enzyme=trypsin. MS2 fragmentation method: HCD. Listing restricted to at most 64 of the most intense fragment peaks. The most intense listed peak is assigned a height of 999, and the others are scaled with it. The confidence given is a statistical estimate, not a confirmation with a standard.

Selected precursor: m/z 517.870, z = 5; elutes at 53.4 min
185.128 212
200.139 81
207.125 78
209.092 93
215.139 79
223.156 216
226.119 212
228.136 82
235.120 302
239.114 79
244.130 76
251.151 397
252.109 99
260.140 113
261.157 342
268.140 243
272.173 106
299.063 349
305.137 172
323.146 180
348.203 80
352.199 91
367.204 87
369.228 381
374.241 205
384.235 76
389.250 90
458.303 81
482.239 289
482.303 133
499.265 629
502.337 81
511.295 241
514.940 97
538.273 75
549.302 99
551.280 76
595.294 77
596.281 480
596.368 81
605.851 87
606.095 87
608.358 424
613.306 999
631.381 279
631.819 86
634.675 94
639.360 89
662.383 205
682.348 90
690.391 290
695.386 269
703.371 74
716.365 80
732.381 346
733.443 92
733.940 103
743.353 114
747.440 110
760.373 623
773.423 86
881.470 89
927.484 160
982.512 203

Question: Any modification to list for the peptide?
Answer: No, none.

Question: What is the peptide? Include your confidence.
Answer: QRVDNFVANHLATHTWSPHLNK - confident

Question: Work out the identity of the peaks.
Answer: {"261.157": "y(2)", "374.241": "y(3)", "511.295": "y(4)", "608.358": "y(5)", "695.386": "y(6)", "881.470": "y(7)", "982.512": "y(8)", "384.235": "b(3)", "499.265": "b(4)", "613.306": "b(5)", "760.373": "b(6)", "244.130": "y(2)-NH3", "551.280": "y(9)-H2O++", "268.140": "b(2)-NH3", "367.204": "b(3)-NH3", "482.239": "b(4)-NH3", "595.294": "b(5)-H2O", "596.281": "b(5)-NH3", "743.353": "b(6)-NH3", "732.381": "a(6)", "185.128": "internal LA", "200.139": "internal LN-CO", "207.125": "internal PH-CO", "223.156": "internal HL-CO", "228.136": "internal LN", "235.120": "internal PH", "239.114": "internal TH", "251.151": "internal HL", "252.109": "internal NH", "323.146": "internal ANH", "348.203": "internal PHL"}

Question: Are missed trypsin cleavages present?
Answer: Cleavage did not occur after R2; the total is 1.

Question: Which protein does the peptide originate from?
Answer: Biorientation of chromosomes in cell division protein 1-like 1 (BOD1L1, Q8NFC6), residues 89 to 110.

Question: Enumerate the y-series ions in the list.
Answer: y2, y3, y4, y5, y6, y7 and y8.